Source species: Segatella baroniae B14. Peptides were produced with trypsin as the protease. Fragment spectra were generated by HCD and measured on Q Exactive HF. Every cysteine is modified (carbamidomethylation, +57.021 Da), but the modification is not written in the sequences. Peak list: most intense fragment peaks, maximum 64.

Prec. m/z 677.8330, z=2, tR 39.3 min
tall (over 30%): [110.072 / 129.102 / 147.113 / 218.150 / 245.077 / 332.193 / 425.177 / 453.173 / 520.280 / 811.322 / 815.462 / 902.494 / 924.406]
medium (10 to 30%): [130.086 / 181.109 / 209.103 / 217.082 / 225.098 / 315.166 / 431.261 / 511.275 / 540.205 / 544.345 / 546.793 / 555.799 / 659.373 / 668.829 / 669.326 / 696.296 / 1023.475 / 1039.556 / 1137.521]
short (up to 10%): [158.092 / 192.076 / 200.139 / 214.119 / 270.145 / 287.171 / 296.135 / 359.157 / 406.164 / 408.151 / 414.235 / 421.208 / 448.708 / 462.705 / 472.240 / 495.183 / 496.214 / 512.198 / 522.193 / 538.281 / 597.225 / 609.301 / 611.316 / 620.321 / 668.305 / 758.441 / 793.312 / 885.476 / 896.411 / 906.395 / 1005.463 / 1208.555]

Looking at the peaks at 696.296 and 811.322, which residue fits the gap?
Difference 115.026, in line with aspartate (D) (residue mass 115.027).

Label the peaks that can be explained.
Imm-H: 110.072
y1-H2O: 129.102
y1-NH3: 130.086
y1: 147.113
int AH-CO: 181.109
y2-H2O: 200.139
int AH: 209.103
int VN: 214.119
a2: 217.082
y2: 218.150
int HS: 225.098
b2: 245.077
int AHS: 296.135
y3-NH3: 315.166
y3: 332.193
int SGVD: 359.157
b8++: 406.164
y4-NH3: 414.235
a4: 425.177
y4: 431.261
b4: 453.173
b9++: 462.705
y10-H2O++: 511.275
y10++: 520.280
b5-H2O: 522.193
b5: 540.205
y5: 544.345
y11-H2O++: 546.793
y11++: 555.799
b6: 597.225
y12-H2O++: 611.316
y12++: 620.321
y6: 659.373
a7: 668.305
precursor-H2O++: 668.829
precursor-NH3++: 669.326
b7: 696.296
y7: 758.441
b8-H2O: 793.312
b8: 811.322
y8: 815.462
y9-NH3: 885.476
a9: 896.411
y9: 902.494
b9-H2O: 906.395
b9: 924.406
b10-H2O: 1005.463
b10: 1023.475
y10: 1039.556
b11: 1137.521
b12: 1208.555

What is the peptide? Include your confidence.
DEAHSGVDIVNAK
Estimated confidence: 99%